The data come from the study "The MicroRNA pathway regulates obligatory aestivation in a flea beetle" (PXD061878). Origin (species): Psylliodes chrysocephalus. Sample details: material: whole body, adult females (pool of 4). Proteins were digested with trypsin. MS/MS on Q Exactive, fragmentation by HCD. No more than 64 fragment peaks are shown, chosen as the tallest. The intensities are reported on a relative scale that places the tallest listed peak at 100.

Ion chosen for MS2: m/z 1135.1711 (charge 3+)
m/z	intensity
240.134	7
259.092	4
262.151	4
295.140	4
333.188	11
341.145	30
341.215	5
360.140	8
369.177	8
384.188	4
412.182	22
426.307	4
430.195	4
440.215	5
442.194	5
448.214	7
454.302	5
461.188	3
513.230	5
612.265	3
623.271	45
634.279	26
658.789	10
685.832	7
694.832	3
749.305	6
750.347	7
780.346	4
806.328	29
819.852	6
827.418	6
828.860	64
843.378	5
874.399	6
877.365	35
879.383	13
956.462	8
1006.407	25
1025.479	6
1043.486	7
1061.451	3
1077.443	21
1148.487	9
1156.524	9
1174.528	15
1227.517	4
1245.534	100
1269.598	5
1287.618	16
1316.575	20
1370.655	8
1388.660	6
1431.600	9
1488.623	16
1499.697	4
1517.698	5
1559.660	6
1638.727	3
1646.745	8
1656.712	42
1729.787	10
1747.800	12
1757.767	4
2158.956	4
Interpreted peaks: int(APA) at 240.134; int(EE) at 259.092; y2 at 262.151; y3 at 333.188; int(PAGD) at 341.145; b4 at 341.215; int(TEE) at 360.140; int(PAAE) at 369.177; int(PAGDA) at 412.182; a5 at 426.307; int(PAAEA) at 440.215; y4 at 448.214; b5 at 454.302; int(TEET) at 461.188; y13++ at 623.271; y6 at 634.279; y14++ at 658.789; y7 at 749.305; y8 at 806.328; y18-H2O++ at 819.852; b8 at 827.418; y18++ at 828.860; y9 at 877.365; y19++ at 879.383; b9 at 956.462; y10 at 1006.407; b10-H2O at 1025.479; b10 at 1043.486; y11 at 1077.443; y12 at 1148.487; b11-H2O at 1156.524; b11 at 1174.528; y13-H2O at 1227.517; y13 at 1245.534; b12-H2O at 1269.598; b12 at 1287.618; y14 at 1316.575; b13-H2O at 1370.655; b13 at 1388.660; y15 at 1431.600; y16 at 1488.623; b14-H2O at 1499.697; b14 at 1517.698; y17 at 1559.660; b15 at 1646.745; y18 at 1656.712; b16-H2O at 1729.787; b16 at 1747.800; y19 at 1757.767; b21 at 2158.956
Peptide: LGLGIDEEESMLTEETPAGDAPAAEAGDGEDASR
Certainty: secure
Mods: none
Formula: C138H219N37O61S
Precursor mass error: +0.6 ppm
Explained intensity: 92%
Protein: Heat shock protein 83 (PSYICH_LOCUS6108, A0A9P0GD21)
Protein's organism: Psylliodes chrysocephalus
Order not shown by the fragments: L1-G4, D6-E8, G29-E30, S33-R34